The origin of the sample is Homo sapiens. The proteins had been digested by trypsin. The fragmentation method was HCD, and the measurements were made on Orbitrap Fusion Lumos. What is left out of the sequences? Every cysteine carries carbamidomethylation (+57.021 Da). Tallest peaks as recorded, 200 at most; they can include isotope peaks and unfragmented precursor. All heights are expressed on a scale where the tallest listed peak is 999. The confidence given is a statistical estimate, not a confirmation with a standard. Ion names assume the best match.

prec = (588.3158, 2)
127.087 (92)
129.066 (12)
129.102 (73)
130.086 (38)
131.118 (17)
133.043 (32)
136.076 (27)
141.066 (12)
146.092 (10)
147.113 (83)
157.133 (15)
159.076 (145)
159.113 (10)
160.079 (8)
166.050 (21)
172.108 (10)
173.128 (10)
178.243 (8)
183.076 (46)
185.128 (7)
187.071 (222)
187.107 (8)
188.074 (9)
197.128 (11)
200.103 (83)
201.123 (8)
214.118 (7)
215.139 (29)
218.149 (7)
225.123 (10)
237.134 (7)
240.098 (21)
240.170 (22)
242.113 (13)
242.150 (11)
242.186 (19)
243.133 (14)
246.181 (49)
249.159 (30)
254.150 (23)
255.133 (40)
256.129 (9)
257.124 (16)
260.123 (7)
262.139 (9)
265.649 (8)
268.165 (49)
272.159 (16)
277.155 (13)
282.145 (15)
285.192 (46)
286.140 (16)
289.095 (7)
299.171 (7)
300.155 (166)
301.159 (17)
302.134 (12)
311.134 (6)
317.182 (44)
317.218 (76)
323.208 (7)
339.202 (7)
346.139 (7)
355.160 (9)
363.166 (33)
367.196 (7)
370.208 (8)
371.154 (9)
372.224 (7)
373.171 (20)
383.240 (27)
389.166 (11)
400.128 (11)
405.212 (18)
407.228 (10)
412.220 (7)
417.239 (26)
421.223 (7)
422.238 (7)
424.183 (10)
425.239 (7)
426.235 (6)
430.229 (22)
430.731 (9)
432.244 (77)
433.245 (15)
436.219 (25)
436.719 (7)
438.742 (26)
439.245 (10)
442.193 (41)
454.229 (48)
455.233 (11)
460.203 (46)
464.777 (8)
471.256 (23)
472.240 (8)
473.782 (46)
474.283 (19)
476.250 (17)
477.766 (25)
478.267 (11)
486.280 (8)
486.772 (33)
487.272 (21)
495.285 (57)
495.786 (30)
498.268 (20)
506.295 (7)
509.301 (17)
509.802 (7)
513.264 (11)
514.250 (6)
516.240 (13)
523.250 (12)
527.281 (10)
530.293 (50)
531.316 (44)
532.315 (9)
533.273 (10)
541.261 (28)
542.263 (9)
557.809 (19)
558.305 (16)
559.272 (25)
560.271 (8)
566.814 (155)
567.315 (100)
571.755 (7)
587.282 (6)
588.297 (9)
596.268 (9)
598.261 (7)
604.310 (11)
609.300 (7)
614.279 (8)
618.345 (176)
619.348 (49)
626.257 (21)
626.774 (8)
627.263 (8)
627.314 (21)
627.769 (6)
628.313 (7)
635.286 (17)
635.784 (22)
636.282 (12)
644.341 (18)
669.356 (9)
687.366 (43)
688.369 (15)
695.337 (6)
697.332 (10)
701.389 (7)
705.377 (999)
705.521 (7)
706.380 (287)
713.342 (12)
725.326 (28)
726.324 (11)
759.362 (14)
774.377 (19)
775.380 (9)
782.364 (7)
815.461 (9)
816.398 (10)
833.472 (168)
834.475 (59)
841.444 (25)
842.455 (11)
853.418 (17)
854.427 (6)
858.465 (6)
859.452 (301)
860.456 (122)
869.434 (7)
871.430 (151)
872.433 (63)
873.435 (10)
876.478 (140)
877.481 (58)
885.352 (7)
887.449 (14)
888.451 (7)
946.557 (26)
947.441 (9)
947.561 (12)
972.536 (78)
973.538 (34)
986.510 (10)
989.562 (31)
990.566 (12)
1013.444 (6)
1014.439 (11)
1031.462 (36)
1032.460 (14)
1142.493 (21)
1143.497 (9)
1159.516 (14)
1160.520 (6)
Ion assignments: 147.113 is y1, 246.181 is y2, 317.218 is y3, 432.244 is y4, 531.316 is y5, 618.345 is y6, 705.377 is y7, 876.478 is y8, 438.742 is y8++, 989.562 is y9, 495.285 is y9++, 187.071 is b2, 300.155 is b3, 471.256 is b4, 129.102 is y1-H2O, 130.086 is y1-NH3, 687.366 is y7-H2O, 858.465 is y8-H2O, 859.452 is y8-NH3, 430.229 is y8-NH3++, 972.536 is y9-NH3, 486.280 is y9-H2O++, 486.772 is y9-NH3++, 282.145 is b3-H2O, 454.229 is b4-NH3, 541.261 is b5-NH3, 627.314 is b6-H2O, 159.076 is a2, 272.159 is a3, 157.133 is int AL-CO, 159.113 is int SV-CO, 185.128 is int AL, 187.107 is int SV, 285.192 is int LK[Carbamyl], 286.140 is int VDA, 302.134 is int SVD, 372.224 is int LK[Carbamyl]S, 373.171 is int SVDA, 389.166 is int SSVD, 160.079 is a2 iso1, 188.074 is b2 iso1, 301.159 is b3 iso1, 430.731 is y8-NH3++ iso1, 433.245 is y4 iso1, 439.245 is y8++ iso1, 455.233 is b4-NH3 iso1, 487.272 is y9-NH3++ iso1, 495.786 is y9++ iso1, 532.315 is y5 iso1, 542.263 is b5-NH3 iso1, 619.348 is y6 iso1, 628.313 is b6-H2O iso1, 688.369 is y7-H2O iso1, 706.380 is y7 iso1, 860.456 is y8-NH3 iso1, 877.481 is y8 iso1, 973.538 is y9-NH3 iso1, 990.566 is y9 iso1
Peptide: DALK[Carbamyl]SSVDAVK
Probability: 0.90
Next best: none
Modifications: carbamylation on K4; Elemental formula: C49H86N14O19; Share of listed intensity explained: 58%; Organism: Homo sapiens; Observed mass: 1174.617 Da; Order not fixed by the main ion series: D1-A2